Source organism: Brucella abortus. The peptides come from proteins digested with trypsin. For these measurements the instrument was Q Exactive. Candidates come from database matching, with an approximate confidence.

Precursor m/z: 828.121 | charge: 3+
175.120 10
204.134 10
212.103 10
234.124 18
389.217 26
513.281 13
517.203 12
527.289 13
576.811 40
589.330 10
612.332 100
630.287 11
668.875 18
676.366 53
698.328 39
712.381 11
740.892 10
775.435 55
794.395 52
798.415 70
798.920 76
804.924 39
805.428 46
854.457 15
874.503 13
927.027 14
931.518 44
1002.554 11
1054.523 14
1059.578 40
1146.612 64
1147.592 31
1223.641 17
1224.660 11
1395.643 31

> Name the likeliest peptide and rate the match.
YTDHLGRPIVAISGAGVVSSLGQGK
Probability correct: 99%
Other contenders: none in contention

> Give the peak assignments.
y2 at 204.134; y4 at 389.217; y6 at 589.330; y7 at 676.366; y8 at 775.435; y9 at 874.503; y10 at 931.518; y11 at 1002.554; y12 at 1059.578; y13 at 1146.612; y20²⁺ at 927.027; b4 at 517.203; b5 at 630.287; b10²⁺ at 576.811; b11 at 1223.641; b11²⁺ at 612.332; b12²⁺ at 668.875; b13²⁺ at 712.381; b14²⁺ at 740.892; b16²⁺ at 804.924; b17²⁺ at 854.457; b16²⁺ M+1 at 805.428

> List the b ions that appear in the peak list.
b4, b5, b10, b11, b12, b13, b14, b16 and b17.